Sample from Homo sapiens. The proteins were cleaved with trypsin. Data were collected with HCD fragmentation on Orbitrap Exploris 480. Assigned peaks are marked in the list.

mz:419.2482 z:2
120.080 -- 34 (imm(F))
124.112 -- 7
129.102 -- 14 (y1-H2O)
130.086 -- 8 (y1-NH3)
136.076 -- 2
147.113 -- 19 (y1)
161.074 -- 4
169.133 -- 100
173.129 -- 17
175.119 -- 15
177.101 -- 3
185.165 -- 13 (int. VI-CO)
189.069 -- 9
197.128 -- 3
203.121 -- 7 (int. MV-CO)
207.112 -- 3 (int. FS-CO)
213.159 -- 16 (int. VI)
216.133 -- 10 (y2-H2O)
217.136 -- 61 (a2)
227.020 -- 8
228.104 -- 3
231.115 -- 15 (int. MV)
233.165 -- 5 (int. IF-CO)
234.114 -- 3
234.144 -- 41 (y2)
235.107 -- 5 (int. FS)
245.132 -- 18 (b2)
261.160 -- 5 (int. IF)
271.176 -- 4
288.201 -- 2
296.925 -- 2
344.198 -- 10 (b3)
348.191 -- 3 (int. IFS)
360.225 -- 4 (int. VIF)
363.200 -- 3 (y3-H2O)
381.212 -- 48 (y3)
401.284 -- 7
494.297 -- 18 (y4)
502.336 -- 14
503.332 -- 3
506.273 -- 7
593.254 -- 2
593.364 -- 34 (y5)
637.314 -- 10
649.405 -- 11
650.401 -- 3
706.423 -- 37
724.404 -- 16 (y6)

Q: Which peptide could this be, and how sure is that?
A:
* LMVIFSK (confident, 99%)

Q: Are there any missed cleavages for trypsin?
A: None were missed.

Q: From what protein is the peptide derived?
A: 45 kDa calcium-binding protein (SDF4, Q9BRK5), residues 103 to 109.

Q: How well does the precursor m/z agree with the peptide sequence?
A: From the calculated m/z, 419.2488, an error of -1.4 ppm follows.

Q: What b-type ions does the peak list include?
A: b2 and b3.